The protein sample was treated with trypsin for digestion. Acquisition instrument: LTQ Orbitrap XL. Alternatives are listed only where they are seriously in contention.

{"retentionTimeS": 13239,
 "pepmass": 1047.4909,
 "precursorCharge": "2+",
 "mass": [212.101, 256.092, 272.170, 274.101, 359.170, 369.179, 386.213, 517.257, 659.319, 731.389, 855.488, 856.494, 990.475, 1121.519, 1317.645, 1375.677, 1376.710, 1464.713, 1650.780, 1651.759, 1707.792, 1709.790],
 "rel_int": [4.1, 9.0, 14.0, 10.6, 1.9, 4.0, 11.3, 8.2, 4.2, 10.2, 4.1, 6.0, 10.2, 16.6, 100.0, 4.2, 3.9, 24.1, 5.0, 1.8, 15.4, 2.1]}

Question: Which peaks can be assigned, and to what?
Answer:
272.17 y2
386.21 y3
517.26 y4
731.39 y6
990.48 y8
1121.52 y9
1317.65 y11
659.32 y11²⁺
1464.71 y12
1650.78 y14
1707.79 y15
274.10 b3
256.09 b3-H2O
369.18 b4-H2O
212.10 int. NP

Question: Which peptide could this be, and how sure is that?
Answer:
1) DASLGGEFPVMC[+57.0215]VTLMNPR 99%

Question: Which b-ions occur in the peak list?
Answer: b3.

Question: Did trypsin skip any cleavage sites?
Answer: Count: 0.